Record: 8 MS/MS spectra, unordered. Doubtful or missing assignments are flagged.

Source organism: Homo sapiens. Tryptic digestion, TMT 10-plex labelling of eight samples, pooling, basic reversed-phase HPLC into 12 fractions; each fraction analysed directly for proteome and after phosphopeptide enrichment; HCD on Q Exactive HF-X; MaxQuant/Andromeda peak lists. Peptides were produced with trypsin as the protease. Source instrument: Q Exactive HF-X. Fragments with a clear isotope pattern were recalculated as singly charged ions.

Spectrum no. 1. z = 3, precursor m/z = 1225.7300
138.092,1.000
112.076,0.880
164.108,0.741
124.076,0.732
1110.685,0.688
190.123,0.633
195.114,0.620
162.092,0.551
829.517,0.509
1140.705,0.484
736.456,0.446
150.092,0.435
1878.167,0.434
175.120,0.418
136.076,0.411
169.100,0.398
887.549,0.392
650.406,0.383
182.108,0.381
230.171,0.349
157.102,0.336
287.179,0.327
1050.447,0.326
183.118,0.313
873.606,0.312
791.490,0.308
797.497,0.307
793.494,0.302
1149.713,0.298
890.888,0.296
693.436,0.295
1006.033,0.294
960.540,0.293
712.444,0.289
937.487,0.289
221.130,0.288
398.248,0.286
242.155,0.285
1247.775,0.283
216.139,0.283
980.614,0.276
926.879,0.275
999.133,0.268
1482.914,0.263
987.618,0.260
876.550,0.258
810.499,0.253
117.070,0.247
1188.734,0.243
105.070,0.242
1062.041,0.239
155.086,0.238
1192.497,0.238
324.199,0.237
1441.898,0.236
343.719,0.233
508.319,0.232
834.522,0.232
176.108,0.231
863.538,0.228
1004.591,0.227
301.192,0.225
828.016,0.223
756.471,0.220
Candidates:
#1 (tmt)-YLYFPNWAMALLITLIVVATLPIPVVFVLR, 0.55
#2 (tmt)-TK(tmt)AQLLGPISPPATRVLETSPLQPQIAPHR, 0.15
More than one peptide fits the precursor and some of the fragments.
Assignments, assuming the first:
138.092,1.000 <none>
112.076,0.880 <none>
164.108,0.741 <none>
124.076,0.732 <none>
1110.685,0.688 <none>
190.123,0.633 <none>
195.114,0.620 <none>
162.092,0.551 <none>
829.517,0.509 <y7>
1140.705,0.484 <none>
736.456,0.446 <none>
150.092,0.435 <none>
1878.167,0.434 <none>
175.120,0.418 <y1>
136.076,0.411 <immonium Y>
169.100,0.398 <none>
887.549,0.392 <none>
650.406,0.383 <none>
182.108,0.381 <none>
230.171,0.349 <whole tag>
157.102,0.336 <none>
287.179,0.327 <none>
1050.447,0.326 <none>
183.118,0.313 <none>
873.606,0.312 <none>
791.490,0.308 <none>
797.497,0.307 <none>
793.494,0.302 <none>
1149.713,0.298 <none>
890.888,0.296 <none>
693.436,0.295 <none>
1006.033,0.294 <none>
960.540,0.293 <none>
712.444,0.289 <y13^2>
937.487,0.289 <none>
221.130,0.288 <none>
398.248,0.286 <none>
242.155,0.285 <none>
1247.775,0.283 <none>
216.139,0.283 <none>
980.614,0.276 <none>
926.879,0.275 <none>
999.133,0.268 <none>
1482.914,0.263 <none>
987.618,0.260 <none>
876.550,0.258 <none>
810.499,0.253 <none>
117.070,0.247 <none>
1188.734,0.243 <none>
105.070,0.242 <none>
1062.041,0.239 <none>
155.086,0.238 <none>
1192.497,0.238 <none>
324.199,0.237 <none>
1441.898,0.236 <none>
343.719,0.233 <none>
508.319,0.232 <none>
834.522,0.232 <none>
176.108,0.231 <none>
863.538,0.228 <none>
1004.591,0.227 <none>
301.192,0.225 <none>
828.016,0.223 <none>
756.471,0.220 <none>

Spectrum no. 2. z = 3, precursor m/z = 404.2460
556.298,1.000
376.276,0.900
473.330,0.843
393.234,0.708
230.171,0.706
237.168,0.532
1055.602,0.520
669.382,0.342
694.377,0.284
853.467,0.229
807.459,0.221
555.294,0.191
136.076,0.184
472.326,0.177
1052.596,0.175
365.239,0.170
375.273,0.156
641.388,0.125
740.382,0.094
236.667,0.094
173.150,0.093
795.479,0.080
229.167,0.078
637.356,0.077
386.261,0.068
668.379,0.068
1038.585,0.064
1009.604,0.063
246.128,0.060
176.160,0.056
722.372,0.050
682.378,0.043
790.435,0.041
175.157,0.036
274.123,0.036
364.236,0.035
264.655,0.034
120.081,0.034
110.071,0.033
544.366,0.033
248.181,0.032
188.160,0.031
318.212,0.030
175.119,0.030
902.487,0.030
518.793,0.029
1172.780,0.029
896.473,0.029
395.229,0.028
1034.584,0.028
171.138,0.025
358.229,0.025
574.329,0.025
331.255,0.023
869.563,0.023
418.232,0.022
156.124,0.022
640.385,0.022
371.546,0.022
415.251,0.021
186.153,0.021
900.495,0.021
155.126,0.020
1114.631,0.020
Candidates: not identified

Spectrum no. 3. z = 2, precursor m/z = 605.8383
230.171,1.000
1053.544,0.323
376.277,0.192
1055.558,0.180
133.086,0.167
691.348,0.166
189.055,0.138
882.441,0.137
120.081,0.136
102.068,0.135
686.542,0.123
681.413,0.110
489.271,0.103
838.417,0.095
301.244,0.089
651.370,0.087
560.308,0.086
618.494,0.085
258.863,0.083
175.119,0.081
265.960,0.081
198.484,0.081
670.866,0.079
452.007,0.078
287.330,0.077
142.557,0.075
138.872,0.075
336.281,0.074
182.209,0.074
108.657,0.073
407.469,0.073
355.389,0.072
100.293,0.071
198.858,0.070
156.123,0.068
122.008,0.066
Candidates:
#1 (tmt)-VC(cam)ASGMK(tmt), 0.45
Assignments:
230.171,1.000 <whole tag>
1053.544,0.323 <none>
376.277,0.192 <y1>
1055.558,0.180 <none>
133.086,0.167 <none>
691.348,0.166 <none>
189.055,0.138 <none>
882.441,0.137 <y6>
120.081,0.136 <none>
102.068,0.135 <none>
686.542,0.123 <none>
681.413,0.110 <none>
489.271,0.103 <b2>
838.417,0.095 <none>
301.244,0.089 <a1>
651.370,0.087 <y4>
560.308,0.086 <b3>
618.494,0.085 <none>
258.863,0.083 <none>
175.119,0.081 <none>
265.960,0.081 <none>
198.484,0.081 <none>
670.866,0.079 <none>
452.007,0.078 <none>
287.330,0.077 <none>
142.557,0.075 <none>
138.872,0.075 <none>
336.281,0.074 <none>
182.209,0.074 <none>
108.657,0.073 <none>
407.469,0.073 <none>
355.389,0.072 <none>
100.293,0.071 <none>
198.858,0.070 <none>
156.123,0.068 <none>
122.008,0.066 <none>

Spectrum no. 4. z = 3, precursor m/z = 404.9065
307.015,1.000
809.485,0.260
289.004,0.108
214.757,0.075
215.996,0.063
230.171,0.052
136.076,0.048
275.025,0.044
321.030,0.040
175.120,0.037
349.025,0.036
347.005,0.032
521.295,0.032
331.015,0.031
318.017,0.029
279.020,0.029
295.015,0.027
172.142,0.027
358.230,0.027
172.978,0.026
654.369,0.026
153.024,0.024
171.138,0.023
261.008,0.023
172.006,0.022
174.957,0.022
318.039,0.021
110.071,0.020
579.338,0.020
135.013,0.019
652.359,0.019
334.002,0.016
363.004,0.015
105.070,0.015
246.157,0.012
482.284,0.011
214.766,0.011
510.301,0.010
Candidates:
#1 (tmt)-QYLPHVAR, 0.85
Assignments:
307.015,1.000 <none>
809.485,0.260 <none>
289.004,0.108 <none>
214.757,0.075 <none>
215.996,0.063 <none>
230.171,0.052 <whole tag>
136.076,0.048 <immonium Y>
275.025,0.044 <none>
321.030,0.040 <none>
175.120,0.037 <y1>
349.025,0.036 <none>
347.005,0.032 <none>
521.295,0.032 <b2>
331.015,0.031 <none>
318.017,0.029 <none>
279.020,0.029 <none>
295.015,0.027 <none>
172.142,0.027 <none>
358.230,0.027 <b1>
172.978,0.026 <none>
654.369,0.026 <none>
153.024,0.024 <none>
171.138,0.023 <none>
261.008,0.023 <none>
172.006,0.022 <none>
174.957,0.022 <none>
318.039,0.021 <none>
110.071,0.020 <immonium H>
579.338,0.020 <y5>
135.013,0.019 <none>
652.359,0.019 <none>
334.002,0.016 <none>
363.004,0.015 <none>
105.070,0.015 <none>
246.157,0.012 <y2>
482.284,0.011 <y4>
214.766,0.011 <none>
510.301,0.010 <none>

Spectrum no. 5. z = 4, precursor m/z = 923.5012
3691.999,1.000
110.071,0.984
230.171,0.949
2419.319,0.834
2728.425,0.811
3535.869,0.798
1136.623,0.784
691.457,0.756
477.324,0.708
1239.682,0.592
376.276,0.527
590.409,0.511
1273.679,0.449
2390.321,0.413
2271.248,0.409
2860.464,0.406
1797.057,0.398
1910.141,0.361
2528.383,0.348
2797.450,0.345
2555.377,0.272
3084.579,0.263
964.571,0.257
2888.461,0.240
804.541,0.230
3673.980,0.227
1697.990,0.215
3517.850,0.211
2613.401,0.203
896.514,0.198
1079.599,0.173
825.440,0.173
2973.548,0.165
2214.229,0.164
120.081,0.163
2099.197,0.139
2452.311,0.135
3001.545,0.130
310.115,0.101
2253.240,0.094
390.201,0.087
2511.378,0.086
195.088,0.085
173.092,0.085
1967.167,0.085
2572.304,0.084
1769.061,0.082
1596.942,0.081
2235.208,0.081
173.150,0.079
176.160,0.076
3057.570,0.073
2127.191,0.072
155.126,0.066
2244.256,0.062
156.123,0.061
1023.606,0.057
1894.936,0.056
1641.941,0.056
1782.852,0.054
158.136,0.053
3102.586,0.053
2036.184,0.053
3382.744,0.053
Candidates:
#1 (tmt)-C(cam)YK(tmt)LTDK(tmt)TVIGC(cam)SGFHGDC(cam)LTLTK(tmt), 0.99
Assignments:
3691.999,1.000 <none>
110.071,0.984 <immonium H>
230.171,0.949 <whole tag>
2419.319,0.834 <none>
2728.425,0.811 <none>
3535.869,0.798 <none>
1136.623,0.784 <y8>
691.457,0.756 <y4>
477.324,0.708 <y2>
1239.682,0.592 <b6>
376.276,0.527 <y1>
590.409,0.511 <y3>
1273.679,0.449 <y9>
2390.321,0.413 <none>
2271.248,0.409 <b14>
2860.464,0.406 <none>
1797.057,0.398 <b9>
1910.141,0.361 <b10>
2528.383,0.348 <none>
2797.450,0.345 <none>
2555.377,0.272 <b16>
3084.579,0.263 <b21-17>
964.571,0.257 <y6>
2888.461,0.240 <none>
804.541,0.230 <y5>
3673.980,0.227 <none>
1697.990,0.215 <b8>
3517.850,0.211 <none>
2613.401,0.203 <none>
896.514,0.198 <none>
1079.599,0.173 <y7>
825.440,0.173 <none>
2973.548,0.165 <none>
2214.229,0.164 <b13>
120.081,0.163 <immonium F>
2099.197,0.139 <a12>
2452.311,0.135 <y18>
3001.545,0.130 <none>
310.115,0.101 <internal HGD>
2253.240,0.094 <b14-18>
390.201,0.087 <b1>
2511.378,0.086 <none>
195.088,0.085 <internal HG>
173.092,0.085 <none>
1967.167,0.085 <b11>
2572.304,0.084 <none>
1769.061,0.082 <a9>
1596.942,0.081 <b7>
2235.208,0.081 <none>
173.150,0.079 <none>
176.160,0.076 <none>
3057.570,0.073 <none>
2127.191,0.072 <b12>
155.126,0.066 <none>
2244.256,0.062 <none>
156.123,0.061 <none>
1023.606,0.057 <b4>
1894.936,0.056 <y15>
1641.941,0.056 <none>
1782.852,0.054 <none>
158.136,0.053 <none>
3102.586,0.053 <none>
2036.184,0.053 <none>
3382.744,0.053 <none>

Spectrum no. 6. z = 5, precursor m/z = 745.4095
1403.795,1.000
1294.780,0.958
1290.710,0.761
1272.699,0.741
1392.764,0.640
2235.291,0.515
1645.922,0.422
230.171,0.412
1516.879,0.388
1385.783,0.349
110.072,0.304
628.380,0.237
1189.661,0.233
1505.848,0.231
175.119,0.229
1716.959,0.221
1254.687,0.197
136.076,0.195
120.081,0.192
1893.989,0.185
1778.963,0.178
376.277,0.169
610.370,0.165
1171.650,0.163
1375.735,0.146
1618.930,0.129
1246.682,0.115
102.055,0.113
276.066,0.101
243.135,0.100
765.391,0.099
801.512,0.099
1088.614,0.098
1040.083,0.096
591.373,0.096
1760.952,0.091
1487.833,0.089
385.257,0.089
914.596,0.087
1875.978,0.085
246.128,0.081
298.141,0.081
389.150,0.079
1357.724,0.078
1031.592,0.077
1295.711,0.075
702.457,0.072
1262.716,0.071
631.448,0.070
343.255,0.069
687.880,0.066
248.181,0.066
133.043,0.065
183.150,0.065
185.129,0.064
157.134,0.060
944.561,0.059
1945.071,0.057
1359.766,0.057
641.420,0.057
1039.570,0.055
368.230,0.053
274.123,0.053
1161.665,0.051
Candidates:
#1 (tmt)-IAIFGATGQTGLTTLAQAVQAGYEVTVLVRDSSR, 0.60
Assignments:
1403.795,1.000 <none>
1294.780,0.958 <none>
1290.710,0.761 <none>
1272.699,0.741 <none>
1392.764,0.640 <none>
2235.291,0.515 <none>
1645.922,0.422 <none>
230.171,0.412 <none>
1516.879,0.388 <none>
1385.783,0.349 <none>
110.072,0.304 <none>
628.380,0.237 <none>
1189.661,0.233 <b10>
1505.848,0.231 <none>
175.119,0.229 <y1>
1716.959,0.221 <none>
1254.687,0.197 <none>
136.076,0.195 <immonium Y>
120.081,0.192 <immonium F>
1893.989,0.185 <none>
1778.963,0.178 <none>
376.277,0.169 <none>
610.370,0.165 <none>
1171.650,0.163 <b10-18>
1375.735,0.146 <none>
1618.930,0.129 <none>
1246.682,0.115 <b11>
102.055,0.113 <immonium E>
276.066,0.101 <none>
243.135,0.100 <none>
765.391,0.099 <none>
801.512,0.099 <none>
1088.614,0.098 <b9>
1040.083,0.096 <none>
591.373,0.096 <none>
1760.952,0.091 <none>
1487.833,0.089 <none>
385.257,0.089 <none>
914.596,0.087 <none>
1875.978,0.085 <none>
246.128,0.081 <none>
298.141,0.081 <none>
389.150,0.079 <none>
1357.724,0.078 <none>
1031.592,0.077 <none>
1295.711,0.075 <none>
702.457,0.072 <none>
1262.716,0.071 <none>
631.448,0.070 <none>
343.255,0.069 <b1>
687.880,0.066 <none>
248.181,0.066 <none>
133.043,0.065 <none>
183.150,0.065 <none>
185.129,0.064 <none>
157.134,0.060 <none>
944.561,0.059 <none>
1945.071,0.057 <b18>
1359.766,0.057 <b12>
641.420,0.057 <none>
1039.570,0.055 <none>
368.230,0.053 <none>
274.123,0.053 <none>
1161.665,0.051 <a10>

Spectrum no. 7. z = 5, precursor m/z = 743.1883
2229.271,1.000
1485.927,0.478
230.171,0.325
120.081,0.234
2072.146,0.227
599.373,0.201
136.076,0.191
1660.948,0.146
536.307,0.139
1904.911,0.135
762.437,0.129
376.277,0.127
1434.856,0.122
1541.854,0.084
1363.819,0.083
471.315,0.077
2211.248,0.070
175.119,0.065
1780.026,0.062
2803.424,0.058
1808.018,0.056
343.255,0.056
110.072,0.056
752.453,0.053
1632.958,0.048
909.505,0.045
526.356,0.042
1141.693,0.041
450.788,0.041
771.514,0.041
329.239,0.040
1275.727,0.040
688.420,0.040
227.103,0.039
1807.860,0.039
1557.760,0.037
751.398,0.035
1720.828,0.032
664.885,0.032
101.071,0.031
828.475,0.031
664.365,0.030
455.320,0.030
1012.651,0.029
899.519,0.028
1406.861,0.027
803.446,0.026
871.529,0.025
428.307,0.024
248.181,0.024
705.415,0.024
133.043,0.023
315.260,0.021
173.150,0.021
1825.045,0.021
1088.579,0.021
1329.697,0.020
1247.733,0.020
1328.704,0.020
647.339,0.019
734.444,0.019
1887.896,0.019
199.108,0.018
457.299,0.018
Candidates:
#1 (tmt)-LQQYFPK(tmt)APEFPSYK(tmt)EC(cam)C(cam)SQC(cam)K(tmt), 0.99
Assignments:
2229.271,1.000 <none>
1485.927,0.478 <none>
230.171,0.325 <whole tag>
120.081,0.234 <immonium F>
2072.146,0.227 <none>
599.373,0.201 <b3>
136.076,0.191 <immonium Y>
1660.948,0.146 <b10>
536.307,0.139 <y2>
1904.911,0.135 <y11>
762.437,0.129 <b4>
376.277,0.127 <y1>
1434.856,0.122 <b8>
1541.854,0.084 <none>
1363.819,0.083 <b7>
471.315,0.077 <b2>
2211.248,0.070 <none>
175.119,0.065 <none>
1780.026,0.062 <a11>
2803.424,0.058 <y17>
1808.018,0.056 <b11>
343.255,0.056 <b1>
110.072,0.056 <none>
752.453,0.053 <internal PK(tmt)APE>
1632.958,0.048 <a10>
909.505,0.045 <b5>
526.356,0.042 <internal PK(tmt)A>
1141.693,0.041 <none>
450.788,0.041 <none>
771.514,0.041 <none>
329.239,0.040 <none>
1275.727,0.040 <none>
688.420,0.040 <none>
227.103,0.039 <none>
1807.860,0.039 <y10>
1557.760,0.037 <y8>
751.398,0.035 <y4>
1720.828,0.032 <y9>
664.885,0.032 <none>
101.071,0.031 <immonium Q>
828.475,0.031 <none>
664.365,0.030 <y3>
455.320,0.030 <none>
1012.651,0.029 <none>
899.519,0.028 <internal PK(tmt)APEF>
1406.861,0.027 <a8>
803.446,0.026 <none>
871.529,0.025 <none>
428.307,0.024 <none>
248.181,0.024 <none>
705.415,0.024 <internal PSYK(tmt)>
133.043,0.023 <immonium C(cam)>
315.260,0.021 <a1>
173.150,0.021 <none>
1825.045,0.021 <none>
1088.579,0.021 <none>
1329.697,0.020 <none>
1247.733,0.020 <none>
1328.704,0.020 <none>
647.339,0.019 <y3-17>
734.444,0.019 <a4>
1887.896,0.019 <y11-17>
199.108,0.018 <none>
457.299,0.018 <none>

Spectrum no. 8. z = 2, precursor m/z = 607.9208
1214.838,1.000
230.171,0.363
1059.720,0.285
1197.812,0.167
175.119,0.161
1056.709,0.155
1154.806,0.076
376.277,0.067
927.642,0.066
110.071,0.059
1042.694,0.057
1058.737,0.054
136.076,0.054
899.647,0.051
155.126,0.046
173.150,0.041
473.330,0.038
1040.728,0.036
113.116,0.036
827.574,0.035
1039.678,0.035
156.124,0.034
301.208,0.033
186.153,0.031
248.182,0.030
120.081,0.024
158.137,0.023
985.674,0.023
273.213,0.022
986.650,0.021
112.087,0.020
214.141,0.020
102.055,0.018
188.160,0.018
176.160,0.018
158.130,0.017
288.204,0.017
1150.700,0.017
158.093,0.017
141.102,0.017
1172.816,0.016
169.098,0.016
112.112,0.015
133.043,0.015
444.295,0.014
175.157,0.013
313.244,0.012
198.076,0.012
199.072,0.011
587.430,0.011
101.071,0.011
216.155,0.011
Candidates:
#1 (tmt)-ALK(tmt)GVLR, 0.45
Assignments:
1214.838,1.000 <prec>
230.171,0.363 <whole tag>
1059.720,0.285 <none>
1197.812,0.167 <none>
175.119,0.161 <y1>
1056.709,0.155 <none>
1154.806,0.076 <none>
376.277,0.067 <none>
927.642,0.066 <b5>
110.071,0.059 <none>
1042.694,0.057 <none>
1058.737,0.054 <none>
136.076,0.054 <none>
899.647,0.051 <a5>
155.126,0.046 <none>
173.150,0.041 <none>
473.330,0.038 <none>
1040.728,0.036 <b6>
113.116,0.036 <none>
827.574,0.035 <none>
1039.678,0.035 <none>
156.124,0.034 <none>
301.208,0.033 <b1>
186.153,0.031 <none>
248.182,0.030 <none>
120.081,0.024 <none>
158.137,0.023 <none>
985.674,0.023 <none>
273.213,0.022 <a1>
986.650,0.021 <none>
112.087,0.020 <immonium R-17>
214.141,0.020 <none>
102.055,0.018 <none>
188.160,0.018 <none>
176.160,0.018 <none>
158.130,0.017 <none>
288.204,0.017 <y2>
1150.700,0.017 <none>
158.093,0.017 <y1-17>
141.102,0.017 <none>
1172.816,0.016 <none>
169.098,0.016 <none>
112.112,0.015 <none>
133.043,0.015 <none>
444.295,0.014 <y4>
175.157,0.013 <none>
313.244,0.012 <none>
198.076,0.012 <none>
199.072,0.011 <none>
587.430,0.011 <none>
101.071,0.011 <none>
216.155,0.011 <none>